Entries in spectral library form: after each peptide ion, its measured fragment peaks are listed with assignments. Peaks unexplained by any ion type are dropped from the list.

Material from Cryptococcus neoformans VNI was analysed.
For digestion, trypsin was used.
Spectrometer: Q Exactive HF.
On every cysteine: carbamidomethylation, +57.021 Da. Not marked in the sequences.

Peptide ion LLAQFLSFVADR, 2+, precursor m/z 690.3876
<peaks>
	(72.081 21) = Imm-V
	(84.045 4) = Imm-Q-NH3
	(86.097 100) = Imm-L/I
	(101.071 10) = Imm-Q
	(120.081 10) = Imm-F
	(175.119 12) = y1
	(199.180 63) = a2
	(200.103 28) = int. AQ
	(227.175 69) = b2
	(290.146 8) = y2
	(298.213 18) = b3
	(313.188 6) = int. LAQ
	(347.171 6) = int. AQF
	(361.183 13) = y3
	(426.270 9) = b4
	(443.228 4) = y4-NH3
	(460.252 16) = y4
	(532.777 5) = y9-H2O^2
	(545.345 5) = a5
	(573.339 9) = b5
	(607.319 11) = y5
	(694.351 25) = y6
	(807.435 15) = y7
	(954.500 6) = y8
</peaks>
Conf.: very high

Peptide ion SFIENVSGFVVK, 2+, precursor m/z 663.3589
<peaks>
	(72.081 20) = Imm-V
	(84.081 3) = Imm-K-NH3
	(86.097 100) = Imm-L/I
	(87.056 4) = Imm-N
	(102.055 4) = Imm-E
	(120.081 16) = Imm-F
	(129.102 7) = y1-H2O
	(130.086 5) = y1-NH3
	(147.113 21) = y1
	(207.113 81) = a2
	(215.139 12) = int. IE-CO
	(233.164 4) = int. FI-CO
	(235.107 93) = b2
	(243.134 23) = int. IE
	(246.181 13) = y2
	(261.159 3) = int. FI
	(345.249 9) = y3
	(348.191 25) = b3
	(357.176 5) = int. IEN
	(391.197 4) = int. VSGF
	(477.234 6) = b4
	(492.318 3) = y4
	(549.339 13) = y5
	(574.250 5) = b5-NH3
	(636.371 40) = y6
	(673.317 3) = b6-NH3
	(690.345 4) = b6
	(735.439 8) = y7
	(849.482 12) = y8
	(978.522 5) = y9
</peaks>
Conf.: very high